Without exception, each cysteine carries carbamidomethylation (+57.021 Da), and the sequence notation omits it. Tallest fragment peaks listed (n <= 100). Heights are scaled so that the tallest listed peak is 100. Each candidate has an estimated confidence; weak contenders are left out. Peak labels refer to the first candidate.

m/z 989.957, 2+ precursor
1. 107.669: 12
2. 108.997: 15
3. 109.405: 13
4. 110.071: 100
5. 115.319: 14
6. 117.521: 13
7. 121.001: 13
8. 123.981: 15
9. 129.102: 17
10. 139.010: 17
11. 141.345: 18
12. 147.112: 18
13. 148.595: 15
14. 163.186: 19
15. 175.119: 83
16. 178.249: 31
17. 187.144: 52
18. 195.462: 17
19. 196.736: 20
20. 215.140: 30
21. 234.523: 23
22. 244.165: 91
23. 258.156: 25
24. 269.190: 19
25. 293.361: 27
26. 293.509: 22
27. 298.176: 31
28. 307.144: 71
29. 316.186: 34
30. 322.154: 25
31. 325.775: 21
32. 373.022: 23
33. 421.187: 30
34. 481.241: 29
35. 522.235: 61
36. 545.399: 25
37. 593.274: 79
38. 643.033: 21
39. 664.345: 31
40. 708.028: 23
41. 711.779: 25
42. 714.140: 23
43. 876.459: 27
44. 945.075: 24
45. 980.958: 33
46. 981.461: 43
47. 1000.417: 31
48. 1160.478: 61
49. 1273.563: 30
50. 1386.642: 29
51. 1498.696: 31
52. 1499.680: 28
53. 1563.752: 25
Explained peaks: 147.112 -> y1 +K, 307.144 -> y2 +C, 421.187 -> y3 +N, 522.235 -> y4 +T, 593.274 -> y5 +A, 876.459 -> y8 +GLL, 481.241 -> b4, 1160.478 -> b10, 1273.563 -> b11 +L, 1386.642 -> b12 +L, 129.102 -> y1-H2O, 316.186 -> a3, 980.958 -> p-H2O 2+, 187.144 -> int TI-CO, 215.140 -> int TI, 110.071 -> H immonium, 981.461 -> p-H2O 2+ iso1
Shortlist: {"[Acetyl]-STIHNCQGYGLLATNCK": "outside chance, 35%", "something else": "favoured, 65%"}

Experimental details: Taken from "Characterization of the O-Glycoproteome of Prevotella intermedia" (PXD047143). Sample origin: Prevotella intermedia ATCC 25611 = DSM 20706. The sample: strain: ATCC 25611. The digestion used trypsin. The measurements were made on Orbitrap Fusion Lumos.